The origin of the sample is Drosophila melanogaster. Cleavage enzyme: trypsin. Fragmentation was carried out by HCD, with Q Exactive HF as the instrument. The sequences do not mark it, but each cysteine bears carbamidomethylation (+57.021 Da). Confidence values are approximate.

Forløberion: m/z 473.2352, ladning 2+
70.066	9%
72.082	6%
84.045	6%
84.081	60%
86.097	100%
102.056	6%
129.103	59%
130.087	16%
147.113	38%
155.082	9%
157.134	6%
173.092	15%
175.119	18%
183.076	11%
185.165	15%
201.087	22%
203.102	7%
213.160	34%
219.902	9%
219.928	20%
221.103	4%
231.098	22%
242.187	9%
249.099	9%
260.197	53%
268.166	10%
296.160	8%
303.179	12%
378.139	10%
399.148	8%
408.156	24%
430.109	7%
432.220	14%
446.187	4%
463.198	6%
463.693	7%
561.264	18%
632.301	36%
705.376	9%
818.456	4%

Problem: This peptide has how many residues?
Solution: 8 residues long.

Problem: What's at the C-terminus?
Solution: Arginine, written R.

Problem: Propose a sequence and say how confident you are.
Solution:
1. EAIAEEQR, probability 99%

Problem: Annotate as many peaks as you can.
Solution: imm(E-H2O) (84.045); imm(L/I) (86.097); a1 (102.056); a2 (173.092); y1 (175.119); b2-H2O (183.076); b2 (201.087); b3-H2O (296.160); y2 (303.179); y3 (432.220); y4 (561.264); y5 (632.301)